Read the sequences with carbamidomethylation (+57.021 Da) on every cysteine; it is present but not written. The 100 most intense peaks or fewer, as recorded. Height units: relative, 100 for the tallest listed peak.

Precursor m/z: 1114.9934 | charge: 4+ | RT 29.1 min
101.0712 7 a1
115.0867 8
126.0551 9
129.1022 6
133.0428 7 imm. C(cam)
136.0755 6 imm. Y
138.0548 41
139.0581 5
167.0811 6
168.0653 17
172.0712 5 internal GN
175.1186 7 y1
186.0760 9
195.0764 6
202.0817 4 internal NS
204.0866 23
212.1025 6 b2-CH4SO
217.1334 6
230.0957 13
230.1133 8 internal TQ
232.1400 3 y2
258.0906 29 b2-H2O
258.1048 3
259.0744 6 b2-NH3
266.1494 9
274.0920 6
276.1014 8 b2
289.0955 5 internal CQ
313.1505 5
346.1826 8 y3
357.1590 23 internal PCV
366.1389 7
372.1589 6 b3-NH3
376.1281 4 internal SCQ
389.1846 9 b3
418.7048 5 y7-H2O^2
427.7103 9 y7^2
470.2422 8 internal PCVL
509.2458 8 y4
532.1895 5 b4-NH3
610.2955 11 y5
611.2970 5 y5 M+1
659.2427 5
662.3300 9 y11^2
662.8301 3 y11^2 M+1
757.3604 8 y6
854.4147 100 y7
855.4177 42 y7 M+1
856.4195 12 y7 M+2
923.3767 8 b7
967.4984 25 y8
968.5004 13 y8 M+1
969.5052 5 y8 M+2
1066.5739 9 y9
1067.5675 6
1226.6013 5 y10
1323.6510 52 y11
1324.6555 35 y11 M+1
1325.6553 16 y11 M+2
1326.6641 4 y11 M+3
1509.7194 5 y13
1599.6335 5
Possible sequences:
1) QM[Oxidation]LCTCLGNGVSCQETAVTQTYGGNSNGEPCVLPFTYNGR (90%)
Calculated monoisotopic mass: 4455.9287 Da; Matched intensity: 74%; Bond coverage: 15 of 39; Protein match: Fibronectin (FN1, Q28377); Position in protein: 330-369; Observed mass: 4455.944 Da

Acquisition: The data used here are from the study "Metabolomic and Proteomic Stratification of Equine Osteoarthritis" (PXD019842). Sample species: Equus caballus. Conditions of this sample: material: synovial fluid; extract: ProteoMiner depleted. Protein cleavage by trypsin. Instrument used: Q Exactive.